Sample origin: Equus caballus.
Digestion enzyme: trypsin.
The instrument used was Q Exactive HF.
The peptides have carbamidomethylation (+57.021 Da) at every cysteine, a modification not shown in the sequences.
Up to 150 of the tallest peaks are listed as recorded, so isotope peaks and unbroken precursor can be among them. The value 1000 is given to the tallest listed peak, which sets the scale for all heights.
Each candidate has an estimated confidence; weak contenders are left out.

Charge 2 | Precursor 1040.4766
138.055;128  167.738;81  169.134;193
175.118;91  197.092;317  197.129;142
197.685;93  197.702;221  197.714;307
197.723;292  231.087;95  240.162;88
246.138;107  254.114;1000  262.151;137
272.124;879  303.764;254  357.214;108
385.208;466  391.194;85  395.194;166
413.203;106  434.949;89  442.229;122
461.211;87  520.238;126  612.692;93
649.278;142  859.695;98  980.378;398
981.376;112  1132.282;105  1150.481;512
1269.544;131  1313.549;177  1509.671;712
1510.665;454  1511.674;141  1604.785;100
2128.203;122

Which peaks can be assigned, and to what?
175.118 y1 +R, 262.151 y2 +S, 391.194 y3 +E, 520.238 y4 +E, 649.278 y5 +E, 980.378 y8 +SED, 1150.481 y10 +GL, 1313.549 y11 +Y, 1509.671 y13 +PV, 272.124 b3 +(ac)-ATG, 385.208 b4 +L, 442.229 b5 +G, 197.092 b2-H2O, 254.114 b3-H2O, 357.214 a4, 169.134 int. PV-CO, 197.129 int. PV, 981.376 y8 iso1, 1510.665 y13 iso1, 1511.674 y13 iso2

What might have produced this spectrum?
(ac)-ATGLGEPVYGLSEDEEESR
Match confidence: confident

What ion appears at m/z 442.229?
Peak at m/z 442.229, assigned b5: the first 5 residues (ATGLG), charge 1+.

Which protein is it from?
E3 ubiquitin-protein ligase NEDD4-like (NEDD4L, F6WJX8), residues 2 to 20.